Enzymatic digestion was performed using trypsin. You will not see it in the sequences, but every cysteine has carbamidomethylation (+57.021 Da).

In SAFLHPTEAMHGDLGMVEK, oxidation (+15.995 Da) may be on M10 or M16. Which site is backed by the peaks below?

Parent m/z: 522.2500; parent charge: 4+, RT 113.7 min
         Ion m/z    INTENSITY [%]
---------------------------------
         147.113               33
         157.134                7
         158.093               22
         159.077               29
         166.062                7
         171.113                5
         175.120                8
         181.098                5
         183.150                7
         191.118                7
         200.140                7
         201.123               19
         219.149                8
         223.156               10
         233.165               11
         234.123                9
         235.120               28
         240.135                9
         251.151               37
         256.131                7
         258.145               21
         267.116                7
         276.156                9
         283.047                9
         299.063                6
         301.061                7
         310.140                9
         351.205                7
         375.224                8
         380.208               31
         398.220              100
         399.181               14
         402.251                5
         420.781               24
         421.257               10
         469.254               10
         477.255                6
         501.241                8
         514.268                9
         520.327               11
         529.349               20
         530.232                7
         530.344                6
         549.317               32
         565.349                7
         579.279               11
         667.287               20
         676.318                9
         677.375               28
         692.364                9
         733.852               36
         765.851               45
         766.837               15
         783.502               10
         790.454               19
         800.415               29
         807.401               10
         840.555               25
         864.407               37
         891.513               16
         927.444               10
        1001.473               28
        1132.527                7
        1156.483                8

Ion(s) y5 at 579.279, y8 at 864.407 and y9 at 1001.473: match for M16, no match for M10. The location is M16: SAFLHPTEAMHGDLGM(ox)VEK.

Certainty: 99%
Peak assignments:
mz,ion
147.113,y1
159.077,b2
258.145,y2-H2O
276.156,y2
375.224,y3
398.220,internal-FLH
469.254,internal-AFLH
501.241,y9²⁺
530.232,internal-PTEAM
579.279,y5
667.287,internal-PTEAMH
692.364,y6
733.852,y14-CH4SO²⁺
765.851,y14²⁺
800.415,y8-CH4SO
807.401,y7
864.407,y8
1001.473,y9
1132.527,y10